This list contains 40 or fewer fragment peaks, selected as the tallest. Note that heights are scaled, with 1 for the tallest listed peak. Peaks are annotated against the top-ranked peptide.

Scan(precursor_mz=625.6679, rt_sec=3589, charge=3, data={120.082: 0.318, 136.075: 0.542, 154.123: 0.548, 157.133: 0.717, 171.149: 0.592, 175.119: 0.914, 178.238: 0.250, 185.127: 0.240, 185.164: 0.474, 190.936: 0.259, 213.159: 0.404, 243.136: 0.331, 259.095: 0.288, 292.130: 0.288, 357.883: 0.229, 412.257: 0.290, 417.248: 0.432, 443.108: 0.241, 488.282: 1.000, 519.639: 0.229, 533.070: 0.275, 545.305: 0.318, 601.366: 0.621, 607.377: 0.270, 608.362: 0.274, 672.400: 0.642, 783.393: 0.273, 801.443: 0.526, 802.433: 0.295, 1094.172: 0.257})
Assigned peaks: 136.075 is immonium Y, 157.133 is LA-CO internal, 175.119 is y1+, 185.127 is LA internal, 185.164 is a2+, 213.159 is b2+, 243.136 is EI internal, 259.095 is EE internal, 292.130 is QY internal, 412.257 is b4+, 417.248 is y3+, 488.282 is y4+, 601.366 is y5+, 672.400 is y6+, 801.443 is y7+
Rank 1: VLAQYQEIEEALALER (0.99)
Error: +1.8 ppm | Matched intensity: 62% | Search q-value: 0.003 | Neutral mass: 1873.982 Da

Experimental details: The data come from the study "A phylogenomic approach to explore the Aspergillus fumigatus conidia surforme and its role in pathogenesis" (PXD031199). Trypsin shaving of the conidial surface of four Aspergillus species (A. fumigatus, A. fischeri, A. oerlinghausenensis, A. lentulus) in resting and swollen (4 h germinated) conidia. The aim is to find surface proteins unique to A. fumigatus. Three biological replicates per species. The sample: material: conidial surface peptides (trypsin shaving); medium: potato dextrose agar. Digestion was done with trypsin. Spectra from Q Exactive HF.